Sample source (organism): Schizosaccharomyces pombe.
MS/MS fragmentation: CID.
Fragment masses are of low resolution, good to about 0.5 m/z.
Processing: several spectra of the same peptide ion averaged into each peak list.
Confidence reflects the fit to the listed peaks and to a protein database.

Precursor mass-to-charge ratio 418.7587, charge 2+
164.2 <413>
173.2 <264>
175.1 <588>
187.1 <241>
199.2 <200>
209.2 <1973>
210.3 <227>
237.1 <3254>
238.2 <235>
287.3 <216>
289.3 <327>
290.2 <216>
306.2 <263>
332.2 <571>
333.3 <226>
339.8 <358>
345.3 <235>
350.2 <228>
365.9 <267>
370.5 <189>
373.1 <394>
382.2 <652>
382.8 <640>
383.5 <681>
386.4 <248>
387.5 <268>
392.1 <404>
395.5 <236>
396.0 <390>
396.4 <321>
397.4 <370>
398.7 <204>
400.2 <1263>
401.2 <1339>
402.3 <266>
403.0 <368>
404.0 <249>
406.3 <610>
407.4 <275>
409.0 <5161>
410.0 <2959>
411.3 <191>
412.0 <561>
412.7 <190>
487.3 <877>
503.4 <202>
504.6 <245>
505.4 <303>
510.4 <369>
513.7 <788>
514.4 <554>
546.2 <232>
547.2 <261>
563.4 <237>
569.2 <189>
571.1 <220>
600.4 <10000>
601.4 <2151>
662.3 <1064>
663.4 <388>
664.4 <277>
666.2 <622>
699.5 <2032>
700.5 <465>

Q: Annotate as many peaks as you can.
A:
* 175.1 = y1 +R
* 487.3 = y4 +NVV
* 600.4 = y5 +I
* 699.5 = y6 +V
* 237.1 = b2 +HV
* 350.2 = b3 +I
* 563.4 = b5 +NV
* 662.3 = b6 +V
* 332.2 = b3-H2O
* 209.2 = a2
* 601.4 = y5 13C
* 663.4 = b6 13C
* 700.5 = y6 13C

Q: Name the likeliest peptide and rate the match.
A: HVINVVR (99%)

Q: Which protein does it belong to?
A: Polyadenylation factor subunit 2 (pfs2, Q9UTN4), residues 82 to 88.

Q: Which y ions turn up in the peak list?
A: y1, y4, y5 and y6.

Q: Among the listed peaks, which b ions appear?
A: b2, b3, b5 and b6.